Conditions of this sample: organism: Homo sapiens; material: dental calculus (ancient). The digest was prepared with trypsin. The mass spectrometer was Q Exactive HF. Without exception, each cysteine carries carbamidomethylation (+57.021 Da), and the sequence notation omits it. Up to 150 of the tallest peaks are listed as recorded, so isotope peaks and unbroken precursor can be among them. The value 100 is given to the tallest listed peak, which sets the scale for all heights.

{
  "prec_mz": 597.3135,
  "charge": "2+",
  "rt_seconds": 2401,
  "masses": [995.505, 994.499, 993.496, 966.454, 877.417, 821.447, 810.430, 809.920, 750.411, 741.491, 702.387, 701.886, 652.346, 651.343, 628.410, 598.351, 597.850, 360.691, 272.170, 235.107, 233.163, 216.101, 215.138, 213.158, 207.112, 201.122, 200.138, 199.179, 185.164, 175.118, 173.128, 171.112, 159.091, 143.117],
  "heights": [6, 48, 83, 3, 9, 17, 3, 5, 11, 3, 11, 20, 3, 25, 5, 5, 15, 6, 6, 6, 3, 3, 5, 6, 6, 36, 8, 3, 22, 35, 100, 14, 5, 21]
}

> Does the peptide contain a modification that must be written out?
No modifications to list.

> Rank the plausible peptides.
TVGDAVAYIER (0.99)

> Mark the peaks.
143.12 → int(AV-CO)
171.11 → int(AV)
173.13 → a2+
175.12 → y1+
201.12 → b2+
207.11 → int(AY-CO)
235.11 → int(AY)
651.34 → y5+
652.35 → y5+ M+1
750.41 → y6+
821.45 → y7+
993.50 → y9+
994.50 → y9+ M+1
995.51 → y9+ M+2

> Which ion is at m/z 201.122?
Ion: b2+. m/z: 201.122. Corresponds to the first 2 residues (TV), charge 1+.

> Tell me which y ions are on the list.
y1, y5, y6, y7 and y9.

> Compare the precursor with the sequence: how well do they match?
The deviation from the calculated m/z of 597.3117 is +3.1 ppm.